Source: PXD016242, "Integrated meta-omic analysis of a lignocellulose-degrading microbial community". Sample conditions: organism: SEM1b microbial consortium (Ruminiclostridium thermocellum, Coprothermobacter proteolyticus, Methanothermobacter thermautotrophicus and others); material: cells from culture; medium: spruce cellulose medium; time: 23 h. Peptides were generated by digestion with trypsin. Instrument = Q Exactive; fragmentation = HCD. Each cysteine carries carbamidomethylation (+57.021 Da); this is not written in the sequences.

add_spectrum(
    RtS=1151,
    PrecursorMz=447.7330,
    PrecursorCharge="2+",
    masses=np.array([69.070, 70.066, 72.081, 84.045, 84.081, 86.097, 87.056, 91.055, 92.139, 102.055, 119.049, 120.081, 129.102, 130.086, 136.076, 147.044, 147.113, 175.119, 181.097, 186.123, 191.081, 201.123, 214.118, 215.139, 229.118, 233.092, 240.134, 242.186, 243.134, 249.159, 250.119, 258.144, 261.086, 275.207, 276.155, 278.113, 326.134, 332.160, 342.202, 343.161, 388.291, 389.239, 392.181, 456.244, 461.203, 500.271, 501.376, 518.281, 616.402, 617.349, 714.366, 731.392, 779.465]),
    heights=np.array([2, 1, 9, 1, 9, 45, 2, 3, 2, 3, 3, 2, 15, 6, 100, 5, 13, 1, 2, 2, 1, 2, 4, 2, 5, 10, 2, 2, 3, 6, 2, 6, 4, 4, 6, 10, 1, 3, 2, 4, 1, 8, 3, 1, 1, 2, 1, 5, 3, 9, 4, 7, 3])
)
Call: YNVELEK
How sure: high
Precursor mass error: +2.2 ppm; Matched intensity: 82%; Bonds covered: 6 of 6; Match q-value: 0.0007; From protein: Trigger factor (tig, B5Y8Q5); Neutral mass: 893.451 Da
Peak annotations:
m/z 147.11: y1
m/z 276.16: y2
m/z 389.24: y3
m/z 518.28: y4
m/z 617.35: y5
m/z 731.39: y6
m/z 278.11: b2
m/z 129.10: y1-H2O
m/z 130.09: y1-NH3
m/z 258.14: y2-H2O
m/z 500.27: y4-H2O
m/z 714.37: y6-NH3
m/z 261.09: b2-NH3
m/z 250.12: a2
m/z 186.12: NV-CO internal
m/z 201.12: VE-CO internal
m/z 214.12: NV internal
m/z 215.14: EL-CO internal
m/z 229.12: VE internal
m/z 243.13: EL internal
m/z 342.20: VEL internal
m/z 343.16: NVE internal
m/z 456.24: NVEL internal
m/z 72.08: V immonium
m/z 84.05: E-H2O immonium
m/z 84.08: K-NH3 immonium
m/z 86.10: L/I immonium
m/z 87.06: N immonium
m/z 102.06: E immonium
m/z 136.08: Y immonium
Likely interfering peptide: IYDIIKK [z=2] - y2 275.21, y3 388.29, b3 392.18, y4 501.38, y5 616.40, y6 779.47